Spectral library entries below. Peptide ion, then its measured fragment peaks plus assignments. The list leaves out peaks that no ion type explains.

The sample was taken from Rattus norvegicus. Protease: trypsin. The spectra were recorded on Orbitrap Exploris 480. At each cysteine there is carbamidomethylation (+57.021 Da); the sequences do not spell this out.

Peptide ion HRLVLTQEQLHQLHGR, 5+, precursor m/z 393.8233
175.119 100 y1
232.140 55 y2
369.199 33 y3
374.204 66 y6++
478.325 34 a4
482.283 32 y4
486.263 26 y8-NH3++
489.279 24 b8++
506.319 71 b4
553.309 88 b9++
591.409 19 a5
610.342 53 y5
619.405 26 b5
702.441 32 b6-H2O
720.452 23 b6
848.509 25 b7
860.484 24 y7
Confidence: almost certain, 99%

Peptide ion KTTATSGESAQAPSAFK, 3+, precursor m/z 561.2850
120.081 16 F immonium
129.102 68 y1-H2O
131.082 11 int(SA-CO)
141.102 5 int(AP-CO)
145.061 5 int(SG)
147.113 26 y1
159.076 13 int(SA)
169.097 4 int(AP)
172.108 4 int(AQ-CO)
185.092 10 int(PS)
187.071 10 int(GE)
200.103 13 int(AQ)
256.129 14 int(APS)
274.103 6 int(SGE)
287.136 4 int(SAQ)
294.181 17 y2
315.166 4 b7-H2O++
327.167 4 int(APSA)
365.219 8 y3
402.236 5 b4
403.199 8 int(PSAF)
452.250 12 y4
503.283 7 b5
549.303 100 y5
590.315 7 b6
620.340 52 y6
647.336 15 b7
731.375 44 y7-NH3
748.398 24 y7
776.378 25 b8
819.439 11 y8
845.400 29 b9-H2O
863.412 22 b9
906.465 13 y9
934.447 8 b10
Confidence: almost certain, 99%

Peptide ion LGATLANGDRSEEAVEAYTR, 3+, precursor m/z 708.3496
129.066 7 int(GA)
136.076 81 Y immonium
143.118 13 a2
171.113 51 b2
173.092 7 int(AT)
175.119 26 y1
187.144 11 int(TL-CO)
197.128 15 int(TL-H2O)
215.139 14 int(TL)
230.114 9 int(GAT)
242.150 14 b3
325.187 17 b4-H2O
343.197 10 b4
510.267 15 y4
639.310 15 y5
738.379 10 y6
809.415 9 y7
938.455 8 y8
1310.632 15 y11
1482.681 12 y13
1596.726 46 y14
1667.762 100 y15
1780.846 53 y16
1881.894 36 y17
1952.927 11 y18
2009.953 46 y19
Confidence: almost certain, 99%

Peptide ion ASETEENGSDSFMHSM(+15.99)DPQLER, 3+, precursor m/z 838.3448
120.081 7 F immonium
131.081 15 a2
159.076 17 b2
175.119 26 y1
270.108 17 b3-H2O
371.157 9 b4-H2O
417.250 13 y3
630.288 14 y10++
642.357 100 y5
757.382 13 y6
927.457 12 y8-CH4SO
991.454 20 y8
1064.517 14 y9-CH4SO
1259.554 7 y10
1493.664 7 y12
1752.708 10 y15
1802.789 7 y16-CH4SO
1866.771 18 y16
1978.815 7 y17-NH3
1995.817 12 y17
Confidence: almost certain, 98%

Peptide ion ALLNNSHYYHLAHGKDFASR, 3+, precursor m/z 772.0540
136.076 8 Y immonium
157.134 78 a2
175.119 27 y1
185.128 59 b2
209.103 6 int(AH)
228.134 13 int(LN)
229.093 6 int(NN)
298.212 8 b3
301.131 8 int(HY)
480.256 47 y4
595.282 16 y5
672.986 18 y17+++
710.680 34 y18+++
723.383 13 y6
780.399 69 y7
895.435 24 b8-H2O
917.458 100 y8
988.496 62 y9
1076.515 10 b9
1101.579 16 y10
1185.578 9 a10
1213.574 29 b10
1238.638 28 y11
1397.701 13 b12
1401.701 33 y12
1564.766 33 y13
1701.825 30 y14
1788.856 24 y15
1902.900 22 y16
2016.942 48 y17
2130.028 32 y18
Confidence: almost certain, 99%